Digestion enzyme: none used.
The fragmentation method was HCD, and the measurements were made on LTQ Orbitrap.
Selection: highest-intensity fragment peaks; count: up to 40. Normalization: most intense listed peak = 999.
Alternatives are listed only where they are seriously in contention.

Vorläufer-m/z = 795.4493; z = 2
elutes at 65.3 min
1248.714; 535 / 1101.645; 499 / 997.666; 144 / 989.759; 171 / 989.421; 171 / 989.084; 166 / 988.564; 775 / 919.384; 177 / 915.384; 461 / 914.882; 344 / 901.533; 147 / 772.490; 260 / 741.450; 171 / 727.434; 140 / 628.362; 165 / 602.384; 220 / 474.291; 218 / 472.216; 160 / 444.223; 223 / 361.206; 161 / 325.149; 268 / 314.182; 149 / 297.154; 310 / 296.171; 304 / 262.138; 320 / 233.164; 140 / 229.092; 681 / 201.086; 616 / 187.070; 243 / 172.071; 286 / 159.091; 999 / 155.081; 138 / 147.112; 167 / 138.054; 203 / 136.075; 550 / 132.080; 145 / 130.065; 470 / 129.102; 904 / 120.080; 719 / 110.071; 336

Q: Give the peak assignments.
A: 147.112 = y(1) +K; 262.138 = y(2) +D; 361.206 = y(3) +V; 474.291 = y(4) +L; 602.384 = y(5) +K; 772.490 = y(7) +GL; 901.533 = y(8) +E; 988.564 = y(9) +S; 1101.645 = y(10) +L; 1248.714 = y(11) +F; 172.071 = b(2) +GN; 229.092 = b(3) +G; 129.102 = y(1)-H2O; 325.149 = b(4)-NH3; 472.216 = b(5)-NH3; 187.070 = int(EG); 120.080 = imm. F

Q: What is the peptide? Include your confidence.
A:
1. GNGLFLSEGLKLVDK: confident, 98%

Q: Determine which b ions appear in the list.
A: b2 and b3.

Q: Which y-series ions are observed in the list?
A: y1, y2, y3, y4, y5, y7, y8, y9, y10 and y11.

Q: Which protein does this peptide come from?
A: Alpha-1-antitrypsin (SERPINA1, P01009), residues 139 to 153.